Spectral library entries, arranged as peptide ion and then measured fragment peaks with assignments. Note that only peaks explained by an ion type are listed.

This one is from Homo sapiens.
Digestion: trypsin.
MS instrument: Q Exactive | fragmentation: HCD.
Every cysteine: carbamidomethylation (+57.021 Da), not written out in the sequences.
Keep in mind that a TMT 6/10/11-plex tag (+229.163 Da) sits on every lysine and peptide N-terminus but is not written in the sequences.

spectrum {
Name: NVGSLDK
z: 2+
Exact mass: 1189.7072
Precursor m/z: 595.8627
# m/z,Abundance,ion
230.170,1000,intact tag
316.219,126,a1
344.213,551,b1
376.276,780,y1
415.287,238,a2
443.282,225,b2
491.303,160,y2
500.303,108,b3
559.342,34,a4
586.851,54,precursor-H2O(2+)
587.341,263,b4
604.387,98,y3
691.420,107,y4
700.419,86,b5
748.442,337,y5
815.446,408,b6
847.508,170,y6
}
Chance of being right: 0.99